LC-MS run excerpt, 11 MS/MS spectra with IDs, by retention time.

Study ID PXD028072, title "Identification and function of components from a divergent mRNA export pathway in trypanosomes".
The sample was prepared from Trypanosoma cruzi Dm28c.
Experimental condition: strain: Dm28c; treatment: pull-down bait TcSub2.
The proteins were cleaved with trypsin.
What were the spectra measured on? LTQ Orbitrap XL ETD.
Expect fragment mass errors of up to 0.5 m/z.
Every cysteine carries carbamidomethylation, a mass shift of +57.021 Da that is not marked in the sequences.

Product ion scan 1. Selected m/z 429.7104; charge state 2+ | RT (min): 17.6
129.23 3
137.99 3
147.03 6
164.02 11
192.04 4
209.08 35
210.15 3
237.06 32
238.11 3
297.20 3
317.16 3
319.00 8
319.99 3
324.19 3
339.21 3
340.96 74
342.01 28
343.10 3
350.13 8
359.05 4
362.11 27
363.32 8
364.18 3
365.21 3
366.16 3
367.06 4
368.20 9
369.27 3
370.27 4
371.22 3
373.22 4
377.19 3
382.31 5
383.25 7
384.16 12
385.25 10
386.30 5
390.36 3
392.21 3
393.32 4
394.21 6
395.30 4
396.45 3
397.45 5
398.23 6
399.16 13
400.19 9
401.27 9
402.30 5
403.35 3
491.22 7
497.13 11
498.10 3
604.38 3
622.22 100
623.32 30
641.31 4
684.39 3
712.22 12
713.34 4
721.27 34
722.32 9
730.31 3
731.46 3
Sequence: HVMESGAK
How sure: 99%
Modifications: none | Monoisotopic mass: 857.4065 Da | Error: -0.3 ppm | Measured neutral mass: 857.406 Da
Fragment ions: {"y1": 147.03, "y4": 362.11, "y5": 491.22, "y6": 622.22, "y7": 721.27, "b2": 237.06, "b3": 368.20, "b4": 497.13, "b6": 641.31, "b7": 712.22, "b3-18": 350.13, "a2": 209.08, "b4 iso1": 498.10, "y6 iso1": 623.32, "b7 iso1": 713.34, "y7 iso1": 722.32}

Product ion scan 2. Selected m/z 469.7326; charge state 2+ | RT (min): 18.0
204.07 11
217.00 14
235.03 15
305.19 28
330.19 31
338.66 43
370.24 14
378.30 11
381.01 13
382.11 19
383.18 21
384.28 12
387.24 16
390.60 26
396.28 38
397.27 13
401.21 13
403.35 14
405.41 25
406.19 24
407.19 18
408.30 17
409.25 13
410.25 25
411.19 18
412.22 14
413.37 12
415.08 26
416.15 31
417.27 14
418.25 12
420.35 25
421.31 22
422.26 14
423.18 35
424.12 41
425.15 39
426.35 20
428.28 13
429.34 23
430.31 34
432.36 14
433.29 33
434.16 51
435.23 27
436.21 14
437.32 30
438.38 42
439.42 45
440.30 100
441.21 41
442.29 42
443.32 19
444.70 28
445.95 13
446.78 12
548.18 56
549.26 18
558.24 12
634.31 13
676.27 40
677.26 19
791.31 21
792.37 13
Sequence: FDKNETGK
How sure: 99%
Modifications: none | Monoisotopic mass: 937.4505 Da | Error: +0.1 ppm | Measured neutral mass: 937.451 Da
Fragment ions: {"y2": 204.07, "y3": 305.19, "y4": 434.16, "y5": 548.18, "y6": 676.27, "y6^2": 338.66, "y7": 791.31, "y7^2": 396.28, "b5": 634.31, "a2": 235.03, "y5 iso1": 549.26, "y6 iso1": 677.26}

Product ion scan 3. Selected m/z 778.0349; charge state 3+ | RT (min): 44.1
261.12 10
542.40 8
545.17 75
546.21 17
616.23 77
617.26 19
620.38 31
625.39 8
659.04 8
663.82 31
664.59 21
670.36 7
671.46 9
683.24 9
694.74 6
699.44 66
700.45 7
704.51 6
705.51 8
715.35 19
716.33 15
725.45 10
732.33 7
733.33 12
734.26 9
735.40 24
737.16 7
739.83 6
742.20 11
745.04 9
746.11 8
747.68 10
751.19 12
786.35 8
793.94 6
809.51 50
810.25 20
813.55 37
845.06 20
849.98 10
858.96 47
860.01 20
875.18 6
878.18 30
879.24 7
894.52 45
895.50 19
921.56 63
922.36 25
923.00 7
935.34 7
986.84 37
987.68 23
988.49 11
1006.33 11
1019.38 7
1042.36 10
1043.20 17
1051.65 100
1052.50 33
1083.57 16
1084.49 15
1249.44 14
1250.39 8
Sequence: VMEMSEDIASRPAEAVAPSGER
How sure: 99%
Modifications: none | Monoisotopic mass: 2331.0835 Da | Error: -0.3 ppm | Protein's organism: Trypanosoma cruzi | Measured neutral mass: 2331.083 Da
Fragment ions: {"y5": 545.17, "y6": 616.23, "y7": 715.35, "y8": 786.35, "y11": 1083.57, "y11^2": 542.40, "y12^2": 620.38, "y13^2": 663.82, "y14^2": 699.44, "y16^2": 813.55, "y17^2": 878.18, "y18^2": 921.56, "y20^2": 1051.65, "y21^3": 745.04, "b8": 935.34, "b9": 1006.33, "b11": 1249.44, "b11^2": 625.39, "b15^2": 809.51, "b16^2": 858.96, "b17^2": 894.52, "b16-18^2": 849.98, "y19^2 or b19^2": 986.84, "y5 iso1": 546.21, "y6 iso1": 617.26, "b11 iso1": 1250.39}

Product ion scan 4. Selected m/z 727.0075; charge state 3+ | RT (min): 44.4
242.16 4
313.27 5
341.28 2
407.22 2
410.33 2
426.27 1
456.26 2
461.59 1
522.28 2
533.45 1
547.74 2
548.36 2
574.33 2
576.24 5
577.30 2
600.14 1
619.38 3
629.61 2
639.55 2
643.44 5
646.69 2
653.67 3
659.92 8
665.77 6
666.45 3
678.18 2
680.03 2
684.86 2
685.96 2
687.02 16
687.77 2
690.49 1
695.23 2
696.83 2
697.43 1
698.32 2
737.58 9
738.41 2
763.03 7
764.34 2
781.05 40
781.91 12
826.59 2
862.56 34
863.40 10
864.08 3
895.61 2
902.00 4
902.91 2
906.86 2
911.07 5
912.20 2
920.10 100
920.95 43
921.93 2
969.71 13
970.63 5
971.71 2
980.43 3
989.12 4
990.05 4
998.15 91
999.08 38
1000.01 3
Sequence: AIGVDYSTSSDQEHLGCALR
How sure: 99%
Modifications: only the fixed ones | Monoisotopic mass: 2178.0011 Da | Error: -0.2 ppm | Protein's organism: Trypanosoma cruzi | Measured neutral mass: 2178.001 Da
Fragment ions: {"y5": 576.24, "y7": 826.59, "y11^2": 643.44, "y12^2": 687.02, "y13^2": 737.58, "y14^2": 781.05, "y15^2": 862.56, "y16^2": 920.10, "y17^2": 969.71, "y18^2": 998.15, "b3": 242.16, "b5": 456.26, "b6": 619.38, "y5 iso1": 577.30}

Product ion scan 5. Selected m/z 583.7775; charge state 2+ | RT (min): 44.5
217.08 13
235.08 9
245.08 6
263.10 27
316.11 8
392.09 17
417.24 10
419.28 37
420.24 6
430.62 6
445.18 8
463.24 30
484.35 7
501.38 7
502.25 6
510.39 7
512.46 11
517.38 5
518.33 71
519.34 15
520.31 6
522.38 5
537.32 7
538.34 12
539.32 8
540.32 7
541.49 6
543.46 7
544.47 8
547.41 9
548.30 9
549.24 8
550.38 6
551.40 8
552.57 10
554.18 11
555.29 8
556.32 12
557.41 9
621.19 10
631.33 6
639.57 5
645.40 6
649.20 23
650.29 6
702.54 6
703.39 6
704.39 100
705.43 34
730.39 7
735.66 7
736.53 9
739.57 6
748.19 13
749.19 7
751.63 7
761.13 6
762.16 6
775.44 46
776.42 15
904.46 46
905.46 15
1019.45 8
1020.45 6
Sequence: FDEAWVNASK
How sure: 99%
Modifications: none | Monoisotopic mass: 1165.5404 Da | Error: +0.1 ppm | Protein's organism: Trypanosoma cruzi | Measured neutral mass: 1165.540 Da
Fragment ions: {"y4": 419.28, "y5": 518.33, "y6": 704.39, "y7": 775.44, "y8": 904.46, "y9": 1019.45, "y9^2": 510.39, "b2": 263.10, "b3": 392.09, "b4": 463.24, "b5": 649.20, "b6": 748.19, "b9": 1020.45, "y2-17": 217.08, "b2-18": 245.08, "b4-18": 445.18, "b5-18": 631.33, "b6-18": 730.39, "a2": 235.08, "y4 iso1": 420.24, "y5 iso1": 519.34, "b5 iso1": 650.29, "y6 iso1": 705.43, "b6 iso1": 749.19, "y7 iso1": 776.42, "y8 iso1": 905.46}

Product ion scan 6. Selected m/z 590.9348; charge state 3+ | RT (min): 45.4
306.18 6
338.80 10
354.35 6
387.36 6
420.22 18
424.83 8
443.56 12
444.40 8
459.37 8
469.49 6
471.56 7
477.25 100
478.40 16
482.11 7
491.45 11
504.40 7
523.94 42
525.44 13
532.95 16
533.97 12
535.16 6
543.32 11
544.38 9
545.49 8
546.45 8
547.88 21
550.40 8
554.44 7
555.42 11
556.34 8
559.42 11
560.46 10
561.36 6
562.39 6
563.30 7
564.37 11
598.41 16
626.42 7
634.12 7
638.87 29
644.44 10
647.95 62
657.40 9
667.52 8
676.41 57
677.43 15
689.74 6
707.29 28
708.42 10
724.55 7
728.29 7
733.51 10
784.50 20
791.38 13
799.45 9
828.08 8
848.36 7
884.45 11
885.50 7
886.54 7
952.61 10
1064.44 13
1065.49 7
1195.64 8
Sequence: RADAETFGSEMVGNMR
How sure: 99%
Modifications: none | Monoisotopic mass: 1769.7825 Da | Error: +0.0 ppm | Protein's organism: Trypanosoma cruzi | Measured neutral mass: 1769.783 Da
Fragment ions: {"y2": 306.18, "y3": 420.22, "y4": 477.25, "y6": 707.29, "y6^2": 354.35, "y10^2": 564.37, "b5": 543.32, "b6": 644.44, "b7": 791.38, "b8": 848.36, "b8^2": 424.83, "b10": 1064.44, "b10^2": 532.95, "b11": 1195.64, "b11^2": 598.41, "b12^2": 647.95, "b13^2": 676.41, "b14^2": 733.51, "y10-18^2": 555.42, "b10-18^2": 523.94, "b12-18^2": 638.87, "y4 iso1": 478.40, "y6 iso1": 708.42, "b10 iso1": 1065.49}

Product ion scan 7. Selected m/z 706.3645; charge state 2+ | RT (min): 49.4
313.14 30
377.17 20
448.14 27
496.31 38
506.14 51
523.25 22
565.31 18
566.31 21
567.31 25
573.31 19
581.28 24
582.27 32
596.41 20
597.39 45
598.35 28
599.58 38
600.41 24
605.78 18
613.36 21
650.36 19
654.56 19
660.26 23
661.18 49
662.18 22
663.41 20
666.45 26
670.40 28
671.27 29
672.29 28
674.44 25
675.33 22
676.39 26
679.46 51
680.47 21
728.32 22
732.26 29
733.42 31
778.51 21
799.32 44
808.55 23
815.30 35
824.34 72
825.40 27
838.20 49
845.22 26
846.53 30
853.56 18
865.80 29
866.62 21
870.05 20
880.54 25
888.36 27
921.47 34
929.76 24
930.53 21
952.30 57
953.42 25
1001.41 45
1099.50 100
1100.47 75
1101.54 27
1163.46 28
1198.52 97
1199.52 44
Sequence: NVVFQNITGYEK
How sure: 99%
Modifications: none | Monoisotopic mass: 1410.7143 Da | Error: +0.1 ppm | Protein's organism: Trypanosoma cruzi | Measured neutral mass: 1410.714 Da
Fragment ions: {"y4": 496.31, "y5": 597.39, "y7": 824.34, "y8": 952.30, "y9": 1099.50, "y10": 1198.52, "b3": 313.14, "b7": 815.30, "y7 iso1": 825.40, "y8 iso1": 953.42, "y9 iso1": 1100.47, "y10 iso1": 1199.52}

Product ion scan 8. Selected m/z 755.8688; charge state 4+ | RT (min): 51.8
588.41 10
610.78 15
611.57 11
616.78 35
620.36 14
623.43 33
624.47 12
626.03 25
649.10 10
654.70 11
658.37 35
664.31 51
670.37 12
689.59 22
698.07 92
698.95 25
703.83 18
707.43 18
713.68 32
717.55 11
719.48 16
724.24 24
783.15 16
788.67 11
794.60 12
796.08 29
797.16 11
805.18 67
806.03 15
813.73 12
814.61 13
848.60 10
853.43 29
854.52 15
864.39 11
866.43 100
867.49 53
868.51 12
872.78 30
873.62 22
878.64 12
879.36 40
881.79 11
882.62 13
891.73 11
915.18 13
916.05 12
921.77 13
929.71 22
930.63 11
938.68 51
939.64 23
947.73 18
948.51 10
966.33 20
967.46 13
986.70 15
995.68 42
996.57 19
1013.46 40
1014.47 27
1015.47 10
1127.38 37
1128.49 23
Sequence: EEKPEEEIFKEHTPGINFDQYEAIK
How sure: 99%
Modifications: none | Monoisotopic mass: 3019.4451 Da | Error: +0.3 ppm | Protein's organism: Trypanosoma cruzi | Measured neutral mass: 3019.446 Da
Fragment ions: {"y5": 623.43, "y7": 866.43, "y8": 1013.46, "y9": 1127.38, "y12^2": 698.07, "b16^2": 947.73, "b7-18 or b14-18^2": 853.43, "y5 iso1": 624.47, "y7 iso1": 867.49, "y8 iso1": 1014.47, "y9 iso1": 1128.49}

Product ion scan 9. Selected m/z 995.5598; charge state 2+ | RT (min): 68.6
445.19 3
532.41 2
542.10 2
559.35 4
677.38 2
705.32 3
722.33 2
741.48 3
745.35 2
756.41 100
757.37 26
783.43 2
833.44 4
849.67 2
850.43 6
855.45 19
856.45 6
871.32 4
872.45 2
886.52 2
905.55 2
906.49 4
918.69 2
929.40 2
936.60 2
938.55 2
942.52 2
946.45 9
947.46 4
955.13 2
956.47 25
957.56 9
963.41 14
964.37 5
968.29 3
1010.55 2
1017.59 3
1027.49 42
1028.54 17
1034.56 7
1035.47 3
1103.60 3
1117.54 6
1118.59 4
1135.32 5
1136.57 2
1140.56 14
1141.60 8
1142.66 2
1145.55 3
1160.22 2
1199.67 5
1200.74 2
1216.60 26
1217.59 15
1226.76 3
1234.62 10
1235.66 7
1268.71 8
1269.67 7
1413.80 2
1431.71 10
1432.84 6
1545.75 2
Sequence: LFANIYQIATVPTIAAAGR
How sure: 99%
Modifications: none | Monoisotopic mass: 1989.1047 Da | Error: +0.2 ppm | Protein's organism: Trypanosoma cruzi | Measured neutral mass: 1989.105 Da
Fragment ions: {"y5": 445.19, "y8": 756.41, "y9": 855.45, "y10": 956.47, "y11": 1027.49, "y12": 1140.56, "y13": 1268.71, "y14": 1431.71, "b5": 559.35, "b6": 722.33, "b7": 850.43, "b8": 963.41, "b9": 1034.56, "b11": 1234.62, "b14": 1545.75, "y10-18": 938.55, "y11-17": 1010.55, "y14-18": 1413.80, "b6-17": 705.32, "b7-17": 833.44, "b8-17": 946.45, "b10-18": 1117.54, "b11-18": 1216.60, "y8 iso1": 757.37, "y9 iso1": 856.45, "b8-17 iso1": 947.46, "y10 iso1": 957.56, "b8 iso1": 964.37, "y11 iso1": 1028.54, "b9 iso1": 1035.47, "y12 iso1": 1141.60, "b11 iso1": 1235.66, "y13 iso1": 1269.67}

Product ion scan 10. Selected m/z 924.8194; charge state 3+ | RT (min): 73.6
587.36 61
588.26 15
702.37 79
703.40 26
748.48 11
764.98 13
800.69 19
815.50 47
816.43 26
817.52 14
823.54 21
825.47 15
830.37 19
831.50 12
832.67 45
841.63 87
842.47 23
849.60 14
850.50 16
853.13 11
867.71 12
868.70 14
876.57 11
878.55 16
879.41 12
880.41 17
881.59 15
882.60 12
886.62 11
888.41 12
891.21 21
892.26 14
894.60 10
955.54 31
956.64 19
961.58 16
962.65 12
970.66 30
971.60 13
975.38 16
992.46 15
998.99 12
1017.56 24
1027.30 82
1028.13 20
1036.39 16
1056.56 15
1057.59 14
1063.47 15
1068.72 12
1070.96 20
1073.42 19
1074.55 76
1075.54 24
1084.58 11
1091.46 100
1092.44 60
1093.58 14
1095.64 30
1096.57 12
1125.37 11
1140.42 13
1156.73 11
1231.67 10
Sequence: AEDNSLQYAVPGGLIAVGTTLDPTLTR
How sure: 90%
Modifications: none | Monoisotopic mass: 2771.4341 Da | Error: +0.8 ppm | Protein's organism: Trypanosoma cruzi | Measured neutral mass: 2771.436 Da
Fragment ions: {"y5": 587.36, "y6": 702.37, "y7": 815.50, "y9": 1017.56, "y10": 1074.55, "y17^2": 841.63, "y18^2": 891.21, "b9": 992.46, "b10": 1091.46, "b16^2": 800.69, "b18^2": 878.55, "y10-18": 1056.56, "b9-17": 975.38, "b21-18^2": 1027.30, "y5 iso1": 588.26, "y6 iso1": 703.40, "y7 iso1": 816.43, "y10 iso1": 1075.54, "b10 iso1": 1092.44}

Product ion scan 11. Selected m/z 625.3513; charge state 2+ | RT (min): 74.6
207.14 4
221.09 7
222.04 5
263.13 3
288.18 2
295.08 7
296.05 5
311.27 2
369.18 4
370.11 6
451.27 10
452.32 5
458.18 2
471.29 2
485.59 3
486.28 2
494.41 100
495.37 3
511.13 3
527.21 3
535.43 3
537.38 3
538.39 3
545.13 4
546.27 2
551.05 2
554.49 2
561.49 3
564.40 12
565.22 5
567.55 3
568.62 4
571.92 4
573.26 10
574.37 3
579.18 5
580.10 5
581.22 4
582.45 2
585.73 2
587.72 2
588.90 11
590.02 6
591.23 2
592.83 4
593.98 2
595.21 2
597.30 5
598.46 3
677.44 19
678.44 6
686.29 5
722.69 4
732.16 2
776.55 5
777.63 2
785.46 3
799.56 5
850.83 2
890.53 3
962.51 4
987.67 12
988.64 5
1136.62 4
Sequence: DFPNVLLYLR
How sure: 99%
Modifications: none | Monoisotopic mass: 1248.6867 Da | Error: +1.1 ppm | Protein's organism: Trypanosoma cruzi | Measured neutral mass: 1248.688 Da
Fragment ions: {"y2": 288.18, "y3": 451.27, "y4": 564.40, "y5": 677.44, "y6": 776.55, "y7": 890.53, "y8": 987.67, "y8^2": 494.41, "b2": 263.13, "b5": 573.26, "b6": 686.29, "b7": 799.56, "b8": 962.51, "y4 iso1": 565.22, "b5 iso1": 574.37, "y5 iso1": 678.44, "y6 iso1": 777.63, "y8 iso1": 988.64}